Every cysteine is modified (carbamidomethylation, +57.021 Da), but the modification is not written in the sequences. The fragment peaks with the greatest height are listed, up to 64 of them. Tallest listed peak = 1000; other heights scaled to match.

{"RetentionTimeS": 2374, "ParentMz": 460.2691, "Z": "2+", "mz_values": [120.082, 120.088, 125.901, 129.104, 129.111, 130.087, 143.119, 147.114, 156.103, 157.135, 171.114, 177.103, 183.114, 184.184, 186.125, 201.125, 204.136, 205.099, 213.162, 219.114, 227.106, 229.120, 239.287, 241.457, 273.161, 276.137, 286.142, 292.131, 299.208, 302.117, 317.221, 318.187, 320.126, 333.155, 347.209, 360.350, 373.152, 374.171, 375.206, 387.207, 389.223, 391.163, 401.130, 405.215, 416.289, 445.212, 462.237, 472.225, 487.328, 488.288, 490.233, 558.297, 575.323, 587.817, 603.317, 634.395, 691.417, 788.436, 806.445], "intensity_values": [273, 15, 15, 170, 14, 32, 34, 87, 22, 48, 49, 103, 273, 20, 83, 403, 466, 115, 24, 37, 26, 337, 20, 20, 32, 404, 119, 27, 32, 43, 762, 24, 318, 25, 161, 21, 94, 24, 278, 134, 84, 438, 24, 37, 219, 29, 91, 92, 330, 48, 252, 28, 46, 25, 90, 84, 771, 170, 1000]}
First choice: IDGFAVLGK (prob. 99%)
Backbone bonds with an ion: 8 of 8
Protein: Collagen alpha-1(IX) chain (COL9A1, P20849)
Location: 214-222
Species: Homo sapiens
Neutral mass: 918.524 Da
Residues the ladder does not order: none
Fragment assignments: {"imm. F": 120.082, "y1-H2O": 129.104, "y1-NH3": 130.087, "AV-CO internal": 143.119, "y1": 147.114, "AV internal": 171.114, "GF-CO internal": 177.103, "y2-H2O": 186.125, "a2": 201.125, "y2": 204.136, "GF internal": 205.099, "VL internal": 213.162, "FA internal": 219.114, "b2": 229.120, "GFA internal": 276.137, "b3": 286.142, "y3-H2O": 299.208, "y3": 317.221, "DGF internal": 320.126, "GFAV internal": 375.206, "DGFA internal": 391.163, "y4": 416.289, "y5": 487.328, "a6": 575.323, "b6": 603.317, "y6": 634.395, "y7": 691.417, "y8-H2O": 788.436, "y8": 806.445}

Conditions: Species: Homo sapiens. Fragmentation = HCD.